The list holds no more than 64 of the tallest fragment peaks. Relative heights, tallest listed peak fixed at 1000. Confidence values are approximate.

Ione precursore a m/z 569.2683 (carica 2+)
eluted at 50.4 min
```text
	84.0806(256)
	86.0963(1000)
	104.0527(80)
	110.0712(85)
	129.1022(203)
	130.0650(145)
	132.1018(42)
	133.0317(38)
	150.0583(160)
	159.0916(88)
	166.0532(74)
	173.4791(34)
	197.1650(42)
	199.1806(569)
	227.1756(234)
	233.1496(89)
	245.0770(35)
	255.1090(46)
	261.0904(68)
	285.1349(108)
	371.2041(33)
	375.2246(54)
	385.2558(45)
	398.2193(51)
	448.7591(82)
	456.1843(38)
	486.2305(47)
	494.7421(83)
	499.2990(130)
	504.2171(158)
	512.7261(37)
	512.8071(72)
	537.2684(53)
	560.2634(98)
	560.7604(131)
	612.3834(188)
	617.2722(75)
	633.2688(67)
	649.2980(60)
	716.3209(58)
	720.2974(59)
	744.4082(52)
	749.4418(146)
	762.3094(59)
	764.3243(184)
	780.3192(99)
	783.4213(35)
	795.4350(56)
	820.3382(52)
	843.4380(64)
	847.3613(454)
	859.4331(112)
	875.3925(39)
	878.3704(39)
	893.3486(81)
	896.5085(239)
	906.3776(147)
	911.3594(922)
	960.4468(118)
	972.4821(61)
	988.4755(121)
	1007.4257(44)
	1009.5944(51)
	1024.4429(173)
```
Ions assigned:
imm. L/I 86.0963
imm. M 104.0527
y1 150.0583
a2 199.1806
b2 227.1756
internal DE 245.0770
y2-H2O 261.0904
internal DRV 371.2041
y7++ 456.1843
b8-NH3++ 486.2305
b8++ 494.7421
y8-NH3++ 504.2171
y8++ 512.7261
prec-CH4SO++ 537.2684
prec-H2O++ 560.2634
prec-H2O++ iso1 560.7604
y5 649.2980
b6 744.4082
y6 764.3243
b7-CH4SO 795.4350
y7-CH4SO 847.3613
b7 859.4331
y7-H2O 893.3486
y7 911.3594
y8-CH4SO 960.4468
b8 988.4755
y8-NH3 1007.4257
y8 1024.4429
Sequences that fit:
#1 LLM[+15.9949]DRVDEM - 99%
Calculated mass: 1136.5206 Da
Precursor mass error: +1.3 ppm
Backbone bonds with an ion: 7 of 8
Protein: Eukaryotic translation initiation factor 3 subunit H (EIF3H, O15372)
Residues: 245-253
Observed mass: 1136.522 Da
Residues whose order the peaks leave open: R5-V6
Likely also present: KIFHINPRL [z=2] - y1 132.1018, y3 385.2558, y4 499.2990, y5 612.3834, y6 749.4418, y7 896.5085, y8 1009.5944

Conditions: Biological source: Homo sapiens. Recorded for this sample: run type: fraction series; strain: SK-N-MC expressing HLA-A*02:01; material: cells; health: Ewing sarcoma; treatment: interferon gamma; dose: 100 IU/mL; time: 24 h; extract: HLA class I peptides (bb7.2 immunoprecipitation); fraction: 1. The experiment did not involve protease digestion of the sample. Spectra were acquired by HCD fragmentation; the instrument was Orbitrap Fusion.